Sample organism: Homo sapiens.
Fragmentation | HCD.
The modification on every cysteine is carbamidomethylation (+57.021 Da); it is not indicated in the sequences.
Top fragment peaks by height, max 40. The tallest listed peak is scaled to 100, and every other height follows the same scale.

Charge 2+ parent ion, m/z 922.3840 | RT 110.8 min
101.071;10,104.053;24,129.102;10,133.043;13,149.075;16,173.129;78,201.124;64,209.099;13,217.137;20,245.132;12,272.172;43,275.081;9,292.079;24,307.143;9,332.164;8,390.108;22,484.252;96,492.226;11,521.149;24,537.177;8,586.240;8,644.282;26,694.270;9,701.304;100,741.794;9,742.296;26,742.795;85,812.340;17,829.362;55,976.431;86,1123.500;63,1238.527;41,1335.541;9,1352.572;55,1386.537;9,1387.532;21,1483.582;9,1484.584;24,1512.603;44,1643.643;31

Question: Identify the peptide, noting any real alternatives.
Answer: TVMCNDFFQGCPDRP (confidence 0.99)

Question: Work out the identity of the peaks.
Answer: 701.304: y6; 484.252: y4; 976.431: y8; 173.129: a2; 201.124: b2; 1123.500: y9; 1352.572: y11; 829.362: y7; 1512.603: y12; 272.172: y2; 1238.527: y10; 1643.643: y13; 644.282: y5; 521.149: int. MCND; 104.053: immonium M; 292.079: int. MC; 390.108: int. CND; 812.340: y7-NH3; 133.043: immonium C(cam); 101.071: immonium Q; 275.081: int. CN; 1335.541: y11-NH3; 332.164: b3; 537.177: int. CNDF

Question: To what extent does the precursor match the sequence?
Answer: Error +2.5 ppm vs. calculated m/z 922.3817.

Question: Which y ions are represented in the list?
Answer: y2, y4, y5, y6, y7, y8, y9, y10, y11, y12 and y13.

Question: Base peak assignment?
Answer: What appears at m/z 701.304 is y6, namely the last 6 residues (GCPDRP), charge 1+.

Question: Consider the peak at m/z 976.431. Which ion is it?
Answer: The signal at m/z 976.431 corresponds to y8, namely the last 8 residues (FQGCPDRP), charge 1+.